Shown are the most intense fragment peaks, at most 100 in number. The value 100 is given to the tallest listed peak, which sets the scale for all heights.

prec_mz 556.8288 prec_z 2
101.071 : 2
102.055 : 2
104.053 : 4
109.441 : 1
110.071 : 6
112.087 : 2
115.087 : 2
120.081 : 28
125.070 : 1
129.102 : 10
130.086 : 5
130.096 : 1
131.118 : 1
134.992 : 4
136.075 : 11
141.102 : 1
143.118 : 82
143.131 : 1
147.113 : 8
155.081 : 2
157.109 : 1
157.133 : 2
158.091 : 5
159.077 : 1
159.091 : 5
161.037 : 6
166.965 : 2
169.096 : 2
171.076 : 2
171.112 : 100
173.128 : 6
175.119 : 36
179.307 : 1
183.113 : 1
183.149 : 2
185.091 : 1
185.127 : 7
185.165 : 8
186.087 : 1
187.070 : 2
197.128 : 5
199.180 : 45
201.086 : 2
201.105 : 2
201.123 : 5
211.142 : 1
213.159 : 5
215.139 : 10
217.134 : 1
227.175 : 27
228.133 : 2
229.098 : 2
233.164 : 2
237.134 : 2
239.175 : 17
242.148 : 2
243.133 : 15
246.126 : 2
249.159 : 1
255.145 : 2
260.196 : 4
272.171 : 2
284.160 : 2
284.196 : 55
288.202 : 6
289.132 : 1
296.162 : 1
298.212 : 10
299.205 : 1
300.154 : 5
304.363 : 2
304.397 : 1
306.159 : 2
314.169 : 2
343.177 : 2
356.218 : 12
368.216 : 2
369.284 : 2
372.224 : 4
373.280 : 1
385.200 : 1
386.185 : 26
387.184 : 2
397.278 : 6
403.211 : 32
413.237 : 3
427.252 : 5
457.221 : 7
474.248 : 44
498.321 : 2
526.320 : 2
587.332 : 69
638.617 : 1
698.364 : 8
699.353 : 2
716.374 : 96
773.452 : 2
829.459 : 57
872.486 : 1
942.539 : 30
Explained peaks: 175.119 = y1 | 306.159 = y2 | 403.211 = y3 | 474.248 = y4 | 587.332 = y5 | 716.374 = y6 | 829.459 = y7 | 942.539 = y8 | 171.112 = b2 | 284.196 = b3 | 397.278 = b4 | 526.320 = b5 | 157.109 = y1-H2O | 158.091 = y1-NH3 | 289.132 = y2-NH3 | 385.200 = y3-H2O | 386.185 = y3-NH3 | 457.221 = y4-NH3 | 698.364 = y6-H2O | 699.353 = y6-NH3 | 143.118 = a2 | 369.284 = a4 | 141.102 = AP-CO internal | 157.133 = IA-CO internal | 169.096 = AP internal | 185.127 = IA internal | 185.165 = VL-CO internal | 199.180 = LL-CO internal | 201.105 = PM-CO internal | 213.159 = VL internal | 215.139 = LE-CO internal | 227.175 = LL internal | 229.098 = PM internal | 243.133 = LE internal | 296.162 = EIA-H2O internal | 314.169 = EIA internal | 356.218 = LLE internal | 427.252 = LEIA internal | 102.055 = imm E | 104.053 = imm M | 112.087 = imm R-NH3
Proposed sequence: AVLLEIAPMR
How sure: 0.99
Could also be: none
Modified residues: none
Molecular formula: C50H89N13O13S
Mass error: +0.6 ppm
Cleavages seen: 8 of 9
Order taken from the database: A1-V2

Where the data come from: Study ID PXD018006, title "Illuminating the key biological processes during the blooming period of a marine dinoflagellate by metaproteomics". organism=Prorocentrum donghaiense. Proteins were digested with trypsin. Data were collected with HCD fragmentation on Q Exactive HF.